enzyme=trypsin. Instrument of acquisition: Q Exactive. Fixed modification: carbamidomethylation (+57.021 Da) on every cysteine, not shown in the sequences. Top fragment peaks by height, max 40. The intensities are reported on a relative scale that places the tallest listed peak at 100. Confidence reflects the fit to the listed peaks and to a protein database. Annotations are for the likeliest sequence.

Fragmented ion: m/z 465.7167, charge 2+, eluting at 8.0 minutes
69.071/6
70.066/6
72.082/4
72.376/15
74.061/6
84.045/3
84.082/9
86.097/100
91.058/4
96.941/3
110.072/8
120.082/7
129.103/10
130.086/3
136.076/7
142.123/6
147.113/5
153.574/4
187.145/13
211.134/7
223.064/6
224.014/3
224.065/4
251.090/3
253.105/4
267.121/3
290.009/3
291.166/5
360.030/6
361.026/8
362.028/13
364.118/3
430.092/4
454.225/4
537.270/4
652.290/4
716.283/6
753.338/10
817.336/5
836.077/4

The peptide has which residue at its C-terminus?
Lysine, K.

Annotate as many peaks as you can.
147.113: y1 +K; 291.166: y3 +GS; 454.225: y4 +Y; 716.283: y6 +DM[Oxidation]; 817.336: y7 +T; 129.103: y1-H2O; 130.086: y1-NH3; 652.290: y6-CH4SO; 753.338: y7-CH4SO; 187.145: a2; 364.118: internal TDM[Oxidation]; 74.061: T immonium; 84.082: K-NH3 immonium; 86.097: L/I immonium; 136.076: Y immonium

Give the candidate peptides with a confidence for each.
ITDM[Oxidation]YGSK [99%]

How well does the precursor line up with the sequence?
The computed m/z is 465.7155; the error is therefore +2.6 ppm.